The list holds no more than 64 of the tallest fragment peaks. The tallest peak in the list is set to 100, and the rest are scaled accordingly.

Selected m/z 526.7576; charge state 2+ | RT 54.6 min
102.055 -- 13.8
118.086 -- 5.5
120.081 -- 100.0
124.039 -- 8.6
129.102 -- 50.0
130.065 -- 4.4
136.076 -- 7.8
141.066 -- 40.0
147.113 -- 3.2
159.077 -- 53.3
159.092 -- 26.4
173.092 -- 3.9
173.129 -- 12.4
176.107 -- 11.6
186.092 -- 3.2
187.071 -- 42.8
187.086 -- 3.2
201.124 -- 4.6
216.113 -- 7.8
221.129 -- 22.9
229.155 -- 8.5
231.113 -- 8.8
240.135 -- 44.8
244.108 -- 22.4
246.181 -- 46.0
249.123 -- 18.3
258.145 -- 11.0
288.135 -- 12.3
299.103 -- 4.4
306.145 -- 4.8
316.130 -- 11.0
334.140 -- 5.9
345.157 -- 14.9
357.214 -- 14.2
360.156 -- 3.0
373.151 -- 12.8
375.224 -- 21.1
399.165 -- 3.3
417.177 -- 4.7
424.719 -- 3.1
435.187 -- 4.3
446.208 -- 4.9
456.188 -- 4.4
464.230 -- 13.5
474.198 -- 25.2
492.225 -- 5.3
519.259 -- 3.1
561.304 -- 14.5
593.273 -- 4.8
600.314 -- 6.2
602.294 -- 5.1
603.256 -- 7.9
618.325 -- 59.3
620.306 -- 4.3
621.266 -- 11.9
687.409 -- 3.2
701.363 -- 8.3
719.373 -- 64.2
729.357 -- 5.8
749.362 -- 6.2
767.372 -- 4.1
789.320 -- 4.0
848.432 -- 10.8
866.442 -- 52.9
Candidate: GEFTGWEKV
ID confidence: 99%
Competing matches: none close
Modified residues: none
Cleavages seen: 7 of 8
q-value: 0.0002
Protein: Receptor-interacting serine/threonine-protein kinase 4 (RIPK4, P57078)
Position in protein: 20-28
Organism: Homo sapiens
Peak identities: 102.055 [imm. E], 118.086 [y1], 120.081 [imm. F], 159.077 [a2], 159.092 [imm. W], 187.071 [b2], 216.113 [int. GW-CO], 221.129 [int. FT-CO], 229.155 [y2-NH3], 231.113 [int. FT-H2O], 240.135 [int. EK-H2O], 244.108 [int. GW], 246.181 [y2], 249.123 [int. FT], 258.145 [int. EK], 306.145 [a3], 316.130 [b3-H2O], 334.140 [b3], 345.157 [int. TGW], 357.214 [y3-H2O], 373.151 [int. GWE], 375.224 [y3], 417.177 [b4-H2O], 424.719 [y7-H2O++], 435.187 [b4], 474.198 [b5-H2O], 492.225 [int. FTGW], 561.304 [y4], 600.314 [y5-H2O], 618.325 [y5], 701.363 [y6-H2O], 719.373 [y6], 789.320 [b7-H2O], 848.432 [y7-H2O], 866.442 [y7]

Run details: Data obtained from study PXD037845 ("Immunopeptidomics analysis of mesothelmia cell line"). Taxon: Homo sapiens. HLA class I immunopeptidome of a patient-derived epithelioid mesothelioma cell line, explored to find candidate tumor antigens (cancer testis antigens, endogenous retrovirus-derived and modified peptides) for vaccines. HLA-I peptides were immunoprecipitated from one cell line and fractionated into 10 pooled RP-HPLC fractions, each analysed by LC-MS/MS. The spectra come from peptides that were not subjected to protease digestion. Acquired on Orbitrap Fusion.